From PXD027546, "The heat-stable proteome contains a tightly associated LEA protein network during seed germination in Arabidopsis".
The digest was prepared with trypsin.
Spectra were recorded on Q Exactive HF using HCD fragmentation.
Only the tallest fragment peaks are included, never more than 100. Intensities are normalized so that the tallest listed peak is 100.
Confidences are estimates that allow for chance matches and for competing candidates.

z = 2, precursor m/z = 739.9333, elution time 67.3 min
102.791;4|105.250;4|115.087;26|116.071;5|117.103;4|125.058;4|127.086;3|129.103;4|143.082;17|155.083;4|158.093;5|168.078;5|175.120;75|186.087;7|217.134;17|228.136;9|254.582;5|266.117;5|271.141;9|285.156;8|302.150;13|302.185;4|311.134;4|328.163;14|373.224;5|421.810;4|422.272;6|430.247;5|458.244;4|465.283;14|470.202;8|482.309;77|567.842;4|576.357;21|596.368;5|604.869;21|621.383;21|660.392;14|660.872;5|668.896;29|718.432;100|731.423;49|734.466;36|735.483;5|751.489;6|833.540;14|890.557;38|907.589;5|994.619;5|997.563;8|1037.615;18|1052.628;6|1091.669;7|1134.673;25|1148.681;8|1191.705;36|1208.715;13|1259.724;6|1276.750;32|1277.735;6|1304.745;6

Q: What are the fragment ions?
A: 175.120 -> y1+; 482.309 -> y4+; 751.489 -> y6+; 907.589 -> y8+; 576.357 -> y10++; 604.869 -> y11++; 668.896 -> y12++; 143.082 -> b1+; 271.141 -> b2+; 328.163 -> b3+; 997.563 -> b9+; 1304.745 -> b12+; 158.093 -> y1-NH3+; 465.283 -> y4-NH3+; 621.383 -> y5-NH3+; 734.466 -> y6-NH3+; 833.540 -> y7-NH3+; 890.557 -> y8-NH3+; 1134.673 -> y10-NH3+; 567.842 -> y10-NH3++; 1191.705 -> y11-NH3+; 660.392 -> y12-NH3++; 311.134 -> b3-NH3+; 115.087 -> a1+; 1276.750 -> a12+; 731.423 -> prec-NH3++; 127.086 -> int GP-CO; 155.083 -> int GP; 186.087 -> int QG; 302.150 -> int GPF

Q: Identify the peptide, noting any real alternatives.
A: [Carbamyl]-VQGPFGVIRPPLR
Conf.: 90%